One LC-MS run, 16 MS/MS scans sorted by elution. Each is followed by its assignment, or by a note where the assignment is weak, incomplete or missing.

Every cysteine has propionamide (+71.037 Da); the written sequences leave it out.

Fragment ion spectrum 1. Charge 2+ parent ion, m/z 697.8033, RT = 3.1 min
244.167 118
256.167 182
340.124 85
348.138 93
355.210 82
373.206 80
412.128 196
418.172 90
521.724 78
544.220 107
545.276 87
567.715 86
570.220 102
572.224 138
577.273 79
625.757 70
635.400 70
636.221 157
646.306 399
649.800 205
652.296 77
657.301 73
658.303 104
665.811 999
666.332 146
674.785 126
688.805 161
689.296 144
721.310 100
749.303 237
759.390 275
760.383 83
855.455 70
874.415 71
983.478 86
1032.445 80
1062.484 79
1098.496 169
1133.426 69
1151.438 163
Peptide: [Formyl]-MHDSHLGSEEPK
Confidence in the match: probable, 85%
PTMs: formylation on the N-terminus; Calculated mass: 1393.5932 Da; Neutral mass: 1393.592 Da
Peaks accounted for: y6 = 646.306, y7 = 759.390, b6 = 749.303, b3 = 412.128, y10 = 1098.496, b10 = 1151.438, precursor-H2O 2+ = 688.805, b5 = 636.221, precursor-NH3 2+ = 689.296, y2 = 244.167, a6 = 721.310, y9 = 983.478, HDS internal = 340.124, y3 = 373.206, b10-H2O = 1133.426

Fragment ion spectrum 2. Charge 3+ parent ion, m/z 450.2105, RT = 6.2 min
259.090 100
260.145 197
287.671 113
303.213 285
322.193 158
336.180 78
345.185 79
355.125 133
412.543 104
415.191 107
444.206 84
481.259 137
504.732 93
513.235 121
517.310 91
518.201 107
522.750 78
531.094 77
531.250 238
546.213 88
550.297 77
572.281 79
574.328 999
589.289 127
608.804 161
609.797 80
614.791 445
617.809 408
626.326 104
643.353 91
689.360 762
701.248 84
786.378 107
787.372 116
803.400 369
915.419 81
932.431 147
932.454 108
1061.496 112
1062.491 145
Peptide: CLEENN[Deamidated]GVDKR
Confidence in the match: likely, 80%
Alternatives: CIEENN[Deamidated]GVDKR - unlikely, 15%
I/L variants: identical fragment masses.
Neutral mass: 1347.610 Da
Peaks accounted for, assuming the first: y5 = 574.328, y6 = 689.360, y7 = 803.400, y2 = 303.213, y9 2+ = 531.250, a2 = 260.145, y9 isotope = 1062.491, y5 2+ = 287.671, y9 = 1061.496, y8 = 932.454, y7-NH3 = 786.378, y4 = 517.310, b4 = 546.213, precursor-H2O 3+ = 444.206, y8-NH3 = 915.419, y6 2+ = 345.185, y6-H2O 2+ = 336.180

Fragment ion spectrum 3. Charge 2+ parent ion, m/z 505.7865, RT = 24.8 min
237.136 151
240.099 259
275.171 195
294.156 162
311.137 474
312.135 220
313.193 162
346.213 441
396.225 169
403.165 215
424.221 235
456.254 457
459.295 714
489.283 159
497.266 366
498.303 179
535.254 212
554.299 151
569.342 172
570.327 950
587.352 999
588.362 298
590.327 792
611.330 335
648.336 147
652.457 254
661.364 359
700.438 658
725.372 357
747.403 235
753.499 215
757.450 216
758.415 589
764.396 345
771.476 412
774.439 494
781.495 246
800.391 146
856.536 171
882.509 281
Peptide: [Glu->pyro-Glu]-EQALQLAQK
Confidence in the match: likely, 75%
Neutral mass: 1009.558 Da
Peaks accounted for: y5 = 587.352, y5-NH3 = 570.327, y4 = 459.295, y6 = 700.438, b3 = 311.137, y3 = 346.213, y7 = 771.476, y8-NH3 = 882.509, b2 = 240.099, b4 = 424.221, b5-NH3 = 535.254, y2 = 275.171, a4 = 396.225, b6-NH3 = 648.336

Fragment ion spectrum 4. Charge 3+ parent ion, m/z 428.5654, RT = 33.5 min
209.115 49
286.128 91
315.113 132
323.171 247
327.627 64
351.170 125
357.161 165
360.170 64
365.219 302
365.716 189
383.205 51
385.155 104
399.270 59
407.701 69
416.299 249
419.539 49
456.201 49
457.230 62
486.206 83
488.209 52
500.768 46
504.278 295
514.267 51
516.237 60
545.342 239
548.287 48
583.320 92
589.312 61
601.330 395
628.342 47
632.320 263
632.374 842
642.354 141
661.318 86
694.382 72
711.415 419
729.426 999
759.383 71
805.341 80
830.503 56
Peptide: no peptide assigned
Neutral mass: 1282.674 Da

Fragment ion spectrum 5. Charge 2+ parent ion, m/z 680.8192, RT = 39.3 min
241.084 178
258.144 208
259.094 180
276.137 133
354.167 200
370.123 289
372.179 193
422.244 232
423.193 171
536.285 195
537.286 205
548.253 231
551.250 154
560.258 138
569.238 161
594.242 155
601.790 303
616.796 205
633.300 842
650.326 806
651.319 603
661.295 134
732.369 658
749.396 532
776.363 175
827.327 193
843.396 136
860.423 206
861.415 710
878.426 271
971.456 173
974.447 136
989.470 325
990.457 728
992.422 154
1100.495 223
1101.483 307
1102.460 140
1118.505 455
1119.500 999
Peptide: ELEE[Dehydrated]EVNNFQK
Confidence in the match: possible, 55%
Alternatives: ELEEE[Dehydrated]VNNFQK - unlikely, 35%
Positional isomers that this scan does not fully resolve.
Neutral mass: 1359.624 Da
Peaks accounted for, assuming the first: y5-NH3 = 633.300, y5 = 650.326, y7-NH3 = 861.415, y6-NH3 = 732.369, y6 = 749.396, y9 = 1118.505, y8 = 989.470, y9-NH3 = 1101.483, EE[Dehydrated]E internal = 370.123, y7 = 878.426, y3 = 422.244, y9-H2O = 1100.495, y2-NH3 = 258.144, y7-H2O = 860.423, b3-H2O = 354.167, y4 = 536.285, b3 = 372.179, EE[Dehydrated] internal = 241.084, y8-H2O = 971.456, b5-H2O = 594.242, y9-NH3 2+ = 551.250, FQ internal = 276.137

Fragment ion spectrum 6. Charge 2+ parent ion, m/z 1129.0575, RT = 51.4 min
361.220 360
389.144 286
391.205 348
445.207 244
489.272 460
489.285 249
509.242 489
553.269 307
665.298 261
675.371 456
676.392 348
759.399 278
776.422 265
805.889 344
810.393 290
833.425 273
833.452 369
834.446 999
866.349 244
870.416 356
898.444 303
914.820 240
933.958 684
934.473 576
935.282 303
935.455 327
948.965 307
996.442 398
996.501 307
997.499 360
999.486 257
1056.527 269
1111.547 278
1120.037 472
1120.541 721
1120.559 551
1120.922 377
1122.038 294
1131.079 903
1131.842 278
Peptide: FIEAGQYNSHLYGTSVQSVR via the M+1 peak
Confidence in the match: possible, 60%
Neutral mass: 2256.100 Da (M+1 peak)
Peaks accounted for: precursor-NH3 2+ isotope = 1120.541, y17 2+ = 933.958, precursor-NH3 2+ = 1120.037, y4 = 489.272, y6 = 675.371, y8 = 833.452, y3 = 361.220, y9 isotope = 997.499, y14 2+ = 805.889, y9 = 996.501, y16 2+ = 898.444, y7-NH3 = 759.399, y7 = 776.422

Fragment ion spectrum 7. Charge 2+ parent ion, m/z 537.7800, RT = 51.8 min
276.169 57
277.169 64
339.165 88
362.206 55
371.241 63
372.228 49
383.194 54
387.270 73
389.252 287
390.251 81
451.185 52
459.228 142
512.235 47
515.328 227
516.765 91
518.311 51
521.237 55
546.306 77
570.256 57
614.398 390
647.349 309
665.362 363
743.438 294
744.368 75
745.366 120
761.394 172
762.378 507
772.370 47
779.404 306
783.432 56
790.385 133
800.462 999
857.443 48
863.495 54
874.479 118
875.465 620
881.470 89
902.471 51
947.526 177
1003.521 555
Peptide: AE[Dehydrated]LNEFLTR
Confidence in the match: possible, 55%
Alternatives: AELNE[Dehydrated]FLTR - unlikely, 20%
Positional isomers that this scan does not fully resolve.
Neutral mass: 1073.545 Da
Peaks accounted for, assuming the first: y7-NH3 = 875.465, y8 = 1003.521, y6-NH3 = 762.378, y5 = 665.362, y5-H2O = 647.349, y6 = 779.404, y3 = 389.252, y6-H2O = 761.394, y7-H2O = 874.479, E[Dehydrated]LN internal = 339.165, y3-H2O = 371.241, y2 = 276.169, b5-H2O = 521.237, FLT internal = 362.206, y4-H2O = 518.311, y3-NH3 = 372.228

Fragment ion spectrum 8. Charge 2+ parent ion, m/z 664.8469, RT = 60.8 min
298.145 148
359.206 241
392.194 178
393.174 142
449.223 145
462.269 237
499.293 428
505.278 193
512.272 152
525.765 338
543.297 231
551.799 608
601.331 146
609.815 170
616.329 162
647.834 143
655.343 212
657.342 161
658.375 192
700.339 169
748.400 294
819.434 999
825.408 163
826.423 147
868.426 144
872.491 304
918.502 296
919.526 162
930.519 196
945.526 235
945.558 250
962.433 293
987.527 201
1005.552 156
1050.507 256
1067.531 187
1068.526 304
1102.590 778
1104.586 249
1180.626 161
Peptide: PEPSVAFELPSR
Confidence in the match: confident, 99%
PTMs: none; Calculated mass: 1327.6772 Da; Neutral mass: 1327.679 Da
Peaks accounted for: y7 = 819.434, y10 = 1102.590, y10 2+ = 551.799, y8 = 918.502, y6 = 748.400, y3 = 359.206, y9-H2O = 987.527, b10 = 1067.531, y11 2+ = 616.329, y9 = 1005.552, y5 = 601.331, b4-H2O = 393.174

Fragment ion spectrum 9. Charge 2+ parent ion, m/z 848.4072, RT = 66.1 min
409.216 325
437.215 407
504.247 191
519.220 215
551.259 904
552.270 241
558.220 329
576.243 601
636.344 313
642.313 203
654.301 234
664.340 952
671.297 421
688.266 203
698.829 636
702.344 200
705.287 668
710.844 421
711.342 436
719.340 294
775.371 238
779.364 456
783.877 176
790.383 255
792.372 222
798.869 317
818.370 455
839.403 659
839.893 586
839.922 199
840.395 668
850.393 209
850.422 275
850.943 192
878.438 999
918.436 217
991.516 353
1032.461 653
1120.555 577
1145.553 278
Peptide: unassigned
Neutral mass: 1694.800 Da

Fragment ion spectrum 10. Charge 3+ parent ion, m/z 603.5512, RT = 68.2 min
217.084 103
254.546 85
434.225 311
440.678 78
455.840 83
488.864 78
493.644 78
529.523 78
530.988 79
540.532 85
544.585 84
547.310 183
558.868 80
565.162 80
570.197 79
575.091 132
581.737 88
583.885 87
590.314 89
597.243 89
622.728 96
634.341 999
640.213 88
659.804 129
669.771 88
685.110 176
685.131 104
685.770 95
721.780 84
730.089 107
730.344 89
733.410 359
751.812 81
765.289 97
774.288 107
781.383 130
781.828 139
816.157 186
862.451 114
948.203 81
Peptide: DEEEEMMEVSLDATK plus an iron(III) ion in place of three protons (+52.911 Da), site not determined
Confidence in the match: probable, 90%
Neutral mass: 1807.632 Da
Peaks accounted for: y6 = 634.341, y7 = 733.410, y4 = 434.225, b6 = 816.157, y5 = 547.310, b5 = 685.110, y8 = 862.451, a2 = 217.084

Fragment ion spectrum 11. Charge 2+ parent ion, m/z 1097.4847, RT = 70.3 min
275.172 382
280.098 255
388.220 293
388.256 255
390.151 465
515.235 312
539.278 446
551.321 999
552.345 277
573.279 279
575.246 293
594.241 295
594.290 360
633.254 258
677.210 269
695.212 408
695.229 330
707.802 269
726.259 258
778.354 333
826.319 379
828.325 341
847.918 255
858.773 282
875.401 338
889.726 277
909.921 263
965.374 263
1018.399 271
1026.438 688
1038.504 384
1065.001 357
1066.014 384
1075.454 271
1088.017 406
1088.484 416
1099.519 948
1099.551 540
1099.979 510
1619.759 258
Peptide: YLATYSNTDSHISFWQM[Oxidation]N
Confidence in the match: possible, 60%
Neutral mass: 2192.955 Da
Peaks accounted for: precursor-H2O 2+ = 1088.484, b5-H2O = 594.290, y6 = 828.325, y4 = 594.241, y2 = 280.098

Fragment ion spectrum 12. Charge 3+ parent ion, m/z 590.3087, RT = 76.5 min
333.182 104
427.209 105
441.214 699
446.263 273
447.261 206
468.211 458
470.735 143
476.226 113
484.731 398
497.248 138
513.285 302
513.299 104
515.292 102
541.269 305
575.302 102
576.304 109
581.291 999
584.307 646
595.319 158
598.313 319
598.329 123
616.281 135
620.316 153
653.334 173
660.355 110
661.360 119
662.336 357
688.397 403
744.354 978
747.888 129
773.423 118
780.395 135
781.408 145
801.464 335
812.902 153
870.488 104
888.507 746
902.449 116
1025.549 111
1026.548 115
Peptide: QVEE[Dehydrated]LYHSLLELGEK
Confidence in the match: possible, 40%
Alternatives: QVE[Dehydrated]ELYHSLLELGEK - possible, 40%
Positional isomers that this scan does not fully resolve.
Neutral mass: 1767.904 Da
Peaks accounted for, assuming the first: b5 = 581.291, b6 = 744.354, y8 = 888.507, b7 2+ = 441.214, precursor-H2O 3+ = 584.307, b4 = 468.211, y6 = 688.397, b8 2+ = 484.731, b11 2+ = 662.336, y7 = 801.464, b9 2+ = 541.269, y9 2+ = 513.285, y4 = 446.263, b11-H2O 2+ = 653.334, y9 isotope = 1026.548, y9 = 1025.549, y3 = 333.182, y8-H2O = 870.488, y5 = 575.302

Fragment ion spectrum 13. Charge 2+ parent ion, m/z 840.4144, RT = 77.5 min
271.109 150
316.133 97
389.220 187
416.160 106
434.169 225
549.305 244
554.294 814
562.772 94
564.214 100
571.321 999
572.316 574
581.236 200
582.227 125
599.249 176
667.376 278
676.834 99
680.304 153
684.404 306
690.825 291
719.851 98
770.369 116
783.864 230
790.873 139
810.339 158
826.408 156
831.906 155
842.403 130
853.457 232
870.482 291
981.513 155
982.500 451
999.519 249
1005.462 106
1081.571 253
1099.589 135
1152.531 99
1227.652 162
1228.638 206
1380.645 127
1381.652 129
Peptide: unidentified
Neutral mass: 1678.814 Da

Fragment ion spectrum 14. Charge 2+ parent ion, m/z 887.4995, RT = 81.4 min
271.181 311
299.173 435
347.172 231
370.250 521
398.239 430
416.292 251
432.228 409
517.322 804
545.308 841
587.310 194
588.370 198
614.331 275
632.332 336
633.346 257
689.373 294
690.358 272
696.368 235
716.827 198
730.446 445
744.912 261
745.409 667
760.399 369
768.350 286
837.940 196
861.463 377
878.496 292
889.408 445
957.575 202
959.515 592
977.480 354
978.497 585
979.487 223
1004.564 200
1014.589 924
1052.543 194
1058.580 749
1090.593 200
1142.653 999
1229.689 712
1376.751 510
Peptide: LGGAVFSGAGNIAAATGLVK
Confidence in the match: confident, 99%
PTMs: none; Calculated mass: 1772.9785 Da; Neutral mass: 1772.984 Da
Peaks accounted for: y13 = 1142.653, y11 = 1014.589, b6 = 545.308, y14 = 1229.689, y15 = 1376.751, y8 = 730.446, b4 = 299.173, b5 = 398.239, b9 = 760.399, b7 = 632.332, b8 = 689.373, precursor-H2O 2+ = 878.496, b7-H2O = 614.331, y4 = 416.292, y10 = 957.575, y6 = 588.370

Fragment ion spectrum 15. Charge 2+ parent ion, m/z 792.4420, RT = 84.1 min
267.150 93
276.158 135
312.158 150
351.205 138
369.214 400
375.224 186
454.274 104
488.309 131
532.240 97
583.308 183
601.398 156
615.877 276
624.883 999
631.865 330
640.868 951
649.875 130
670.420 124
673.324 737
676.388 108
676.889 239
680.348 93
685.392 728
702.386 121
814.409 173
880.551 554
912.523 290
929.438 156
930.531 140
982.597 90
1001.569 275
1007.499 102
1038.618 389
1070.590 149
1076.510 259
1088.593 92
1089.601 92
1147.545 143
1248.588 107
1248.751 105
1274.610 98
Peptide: DVPLGTP[Oxidation]LCIIVEK
Confidence in the match: likely, 75%
Neutral mass: 1582.869 Da
Peaks accounted for: y12 2+ = 685.392, PLGT internal = 369.214, y8 = 1001.569, y12-NH3 2+ = 676.889, y3 = 375.224, b6 = 583.308, y5 = 601.398, b3 = 312.158, y2 = 276.158, y4 = 488.309, y12-H2O 2+ = 676.388

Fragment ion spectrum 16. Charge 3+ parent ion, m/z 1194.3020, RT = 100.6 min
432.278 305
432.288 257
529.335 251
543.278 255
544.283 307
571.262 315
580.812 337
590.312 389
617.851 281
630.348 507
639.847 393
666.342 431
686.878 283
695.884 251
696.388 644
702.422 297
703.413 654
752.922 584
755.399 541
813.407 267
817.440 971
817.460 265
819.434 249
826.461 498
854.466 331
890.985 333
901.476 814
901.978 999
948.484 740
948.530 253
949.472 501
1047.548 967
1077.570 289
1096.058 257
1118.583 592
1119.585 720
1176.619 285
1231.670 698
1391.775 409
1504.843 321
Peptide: GITSVVPSHQ[Deamidated]ATVLLFEPSNGTLLAVMDGNVITAK
Confidence in the match: possible, 60%
Neutral mass: 3579.884 Da
Peaks accounted for: y8 = 817.440, y10 = 1047.548, y9 = 948.484, y11 isotope = 1119.585, y12 = 1231.670, b14 2+ = 696.388, y11 = 1118.583, b15 2+ = 752.922, b16 2+ = 826.461, b14 = 1391.775, b13 2+ = 639.847, b12 2+ = 590.312, b17 2+ = 890.985, b15 = 1504.843, y4 = 432.278, y7 = 702.422, b16-H2O 2+ = 817.460

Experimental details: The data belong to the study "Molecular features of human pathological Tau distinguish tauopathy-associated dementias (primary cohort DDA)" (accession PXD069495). Organism of origin: Homo sapiens. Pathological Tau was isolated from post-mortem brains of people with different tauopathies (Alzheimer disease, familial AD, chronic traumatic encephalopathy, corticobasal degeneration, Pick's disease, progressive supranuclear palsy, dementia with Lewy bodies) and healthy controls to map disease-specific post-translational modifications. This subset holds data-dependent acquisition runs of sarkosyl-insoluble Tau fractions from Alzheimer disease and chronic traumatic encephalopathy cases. The sample: material: cerebral cortex; clinical group: chronic traumatic encephalopathy; extract: sarkosyl-insoluble fraction. Digestion protease: trypsin. Analysis was carried out on timsTOF Pro.